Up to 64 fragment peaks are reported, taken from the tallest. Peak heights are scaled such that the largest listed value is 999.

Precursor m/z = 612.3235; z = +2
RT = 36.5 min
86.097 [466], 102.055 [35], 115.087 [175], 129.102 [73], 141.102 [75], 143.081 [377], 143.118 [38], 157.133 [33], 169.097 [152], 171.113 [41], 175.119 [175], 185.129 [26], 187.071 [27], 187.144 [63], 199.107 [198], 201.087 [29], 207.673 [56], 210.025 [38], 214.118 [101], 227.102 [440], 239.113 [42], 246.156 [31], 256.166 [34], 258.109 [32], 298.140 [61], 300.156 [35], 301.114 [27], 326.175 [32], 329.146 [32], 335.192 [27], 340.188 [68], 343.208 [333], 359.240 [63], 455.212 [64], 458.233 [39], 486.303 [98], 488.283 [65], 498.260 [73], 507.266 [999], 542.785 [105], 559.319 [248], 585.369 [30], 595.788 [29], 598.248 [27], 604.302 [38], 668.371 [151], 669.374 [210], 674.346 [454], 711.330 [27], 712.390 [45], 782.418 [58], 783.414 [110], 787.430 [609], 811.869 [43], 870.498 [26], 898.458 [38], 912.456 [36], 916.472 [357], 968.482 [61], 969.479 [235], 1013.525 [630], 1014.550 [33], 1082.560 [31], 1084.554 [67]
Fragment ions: 175.119 = y1 +R; 246.156 = y2 +A; 343.208 = y3 +P; 458.233 = y4 +D; 668.371 = y6 +PL; 782.418 = y7 +N; 968.482 = y9 +GE; 143.081 = b2 +AA; 256.166 = b3 +I; 326.175 = y6-NH3++; 115.087 = a2; 300.156 = IGE internal; 301.114 = GEN internal; 86.097 = imm. L/I; 102.055 = imm. E
Sequence: AAIGENPLDPAR (confidence 0.99)
Formula: C52H86N16O18
Calculated mass: 1222.6306 Da
Precursor error: +1.5 ppm
Matched intensity: 24%
Bond coverage: 8 of 11
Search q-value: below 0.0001
Protein match: Patatin-like phospholipase (RAM_01250, A0A9R0U5P3)
Location: 241-252
Protein's organism: Amycolatopsis mediterranei
Observed mass: 1222.632 Da

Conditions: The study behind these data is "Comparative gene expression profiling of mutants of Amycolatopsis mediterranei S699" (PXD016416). In terms of species, the sample is from Amycolatopsis mediterranei S699. Experimental condition: material: cells. Cleavage enzyme: trypsin. Instrument: Q Exactive.